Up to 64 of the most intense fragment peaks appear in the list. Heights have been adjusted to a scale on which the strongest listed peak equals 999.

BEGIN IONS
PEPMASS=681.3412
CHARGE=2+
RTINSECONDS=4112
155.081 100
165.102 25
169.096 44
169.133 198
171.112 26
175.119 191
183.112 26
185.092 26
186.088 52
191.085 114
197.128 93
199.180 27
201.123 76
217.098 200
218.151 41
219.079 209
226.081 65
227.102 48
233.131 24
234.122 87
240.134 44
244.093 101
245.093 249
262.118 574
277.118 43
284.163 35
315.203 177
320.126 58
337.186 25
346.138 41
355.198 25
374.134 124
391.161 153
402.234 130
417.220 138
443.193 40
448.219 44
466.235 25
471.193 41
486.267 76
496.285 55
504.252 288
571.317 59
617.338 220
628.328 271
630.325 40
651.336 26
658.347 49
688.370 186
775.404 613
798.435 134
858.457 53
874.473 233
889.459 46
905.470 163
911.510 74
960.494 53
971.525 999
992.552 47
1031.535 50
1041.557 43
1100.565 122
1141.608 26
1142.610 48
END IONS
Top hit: FNEPVSALSGGQR, probability 0.99
Modifications: none | Mass error: -4.2 ppm | Source protein: Xylose ABC transporter, ATP-binding protein (xylG, Q5LV39) | Position in protein: 142-154 | Species: Ruegeria pomeroyi | Precursor neutral mass: 1360.668 Da
Matched peaks: int(PV-28) 169.13; y1 175.12; int(LS-18) 183.11; int(GQ) 186.09; int(PV) 197.13; int(LS) 201.12; int(NE-18) 226.08; int(EP) 227.10; a2 234.12; int(NE) 244.09; b2-17 245.09; b2 262.12; int(PVSA) 355.20; b3-17 374.13; b3 391.16; y4 417.22; y10^2 486.27; y5 504.25; y6 617.34; y7 688.37; y8 775.40; y9 874.47; y10 971.53; y11 1100.57

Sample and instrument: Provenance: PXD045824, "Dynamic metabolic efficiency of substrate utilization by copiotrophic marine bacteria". Organisms in this study: Alteromonas macleodii and Ruegeria pomeroyi DSS-3. Sample conditions: strain: DSS-3; material: cells; medium: acetate. Proteolysis was carried out with trypsin. These spectra were measured on Orbitrap Fusion.